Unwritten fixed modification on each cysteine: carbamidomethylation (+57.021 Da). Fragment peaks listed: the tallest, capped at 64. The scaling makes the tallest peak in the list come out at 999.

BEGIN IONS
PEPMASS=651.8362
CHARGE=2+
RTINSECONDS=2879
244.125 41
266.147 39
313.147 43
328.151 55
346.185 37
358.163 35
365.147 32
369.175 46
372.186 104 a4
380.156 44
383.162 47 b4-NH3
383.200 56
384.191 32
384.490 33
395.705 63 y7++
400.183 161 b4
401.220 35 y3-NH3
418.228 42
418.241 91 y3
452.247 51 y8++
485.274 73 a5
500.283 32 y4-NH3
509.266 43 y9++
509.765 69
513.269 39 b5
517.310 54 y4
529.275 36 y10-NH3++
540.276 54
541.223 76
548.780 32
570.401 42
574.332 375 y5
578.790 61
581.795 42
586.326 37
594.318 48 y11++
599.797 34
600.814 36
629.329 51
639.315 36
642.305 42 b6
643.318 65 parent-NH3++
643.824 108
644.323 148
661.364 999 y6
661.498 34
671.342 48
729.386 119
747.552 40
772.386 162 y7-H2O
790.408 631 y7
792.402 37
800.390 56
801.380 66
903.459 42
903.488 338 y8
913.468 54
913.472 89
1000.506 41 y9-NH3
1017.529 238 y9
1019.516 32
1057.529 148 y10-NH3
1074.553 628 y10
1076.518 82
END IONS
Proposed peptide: DLGNLESGVKDR
Probability: 99%
Competing matches: -
Modifications: none | Monoisotopic mass: 1301.6575 Da | Mass error: +0.2 ppm | Backbone bonds with an ion: 9 of 11 | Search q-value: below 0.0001 | Measured neutral mass: 1301.658 Da | Stretches of unproven order: K10-R12

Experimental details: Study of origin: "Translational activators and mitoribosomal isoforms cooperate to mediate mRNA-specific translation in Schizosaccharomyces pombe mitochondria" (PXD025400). The material is from Schizosaccharomyces pombe 927. Anti-cMyc immunoprecipitation from mitochondria (Mg2+), short SDS-PAGE migration, Coomassie staining, in-gel trypsin digestion; nanoElute C18 Aurora column 100 min gradient, timsTOF Pro PASEF DDA, m/z 100-1700. Sample conditions: material: mitochondria; extract: anti-cMyc immunoprecipitate. The peptides result from digestion with trypsin. Measured on timsTOF Pro.